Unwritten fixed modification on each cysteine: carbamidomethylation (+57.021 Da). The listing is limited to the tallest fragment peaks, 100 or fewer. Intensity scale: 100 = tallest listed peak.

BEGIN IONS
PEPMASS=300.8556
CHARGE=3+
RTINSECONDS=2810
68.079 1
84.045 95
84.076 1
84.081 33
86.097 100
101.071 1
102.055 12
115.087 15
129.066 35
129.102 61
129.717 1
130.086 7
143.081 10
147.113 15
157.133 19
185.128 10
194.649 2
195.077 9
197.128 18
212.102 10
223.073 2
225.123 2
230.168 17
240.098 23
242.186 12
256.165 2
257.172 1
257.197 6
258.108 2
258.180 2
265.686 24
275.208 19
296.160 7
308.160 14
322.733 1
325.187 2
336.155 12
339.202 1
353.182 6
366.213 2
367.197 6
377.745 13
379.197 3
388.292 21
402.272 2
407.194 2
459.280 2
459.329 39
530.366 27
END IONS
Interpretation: EQLAALKK
How sure: probable, 90%
Mods: none
Calculated monoisotopic mass: 899.5440 Da
Mass error: +1.1 ppm
Intensity explained: 82%
Bonds covered: 6 of 7
Neutral mass: 899.545 Da
Residues whose order the peaks leave open: E1-Q2
Fragment annotation:
  86.097 L/I immonium
  84.045 E-H2O immonium
  129.102 y1-H2O
  459.329 y4
  84.081 K-NH3 immonium
  530.366 y5
  265.686 y5²⁺
  240.098 b2-H2O
  388.292 y3
  157.133 int LA-CO
  275.208 y2
  230.168 y4²⁺
  147.113 y1
  115.087 int AA-CO
  377.745 y7-NH3²⁺
  102.055 a1
  242.186 int LK
  185.128 int LA
  143.081 int AA
  130.086 y1-NH3
  353.182 b3-H2O
  257.197 y2-H2O
  194.649 y3²⁺
  258.180 y2-NH3
  256.165 int LAA
  258.108 b2
  257.172 y5-NH3²⁺
  101.071 Q immonium

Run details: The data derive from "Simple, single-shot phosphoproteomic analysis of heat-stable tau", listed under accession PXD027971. The study covers Macaca mulatta and Rattus norvegicus. Conditions of this sample: material: dorsolateral prefrontal cortex; time: 15.5 years of age; age group: young; extract: heat-stable fraction, total lysate (unenriched). Protease used: trypsin. The data come from Q Exactive.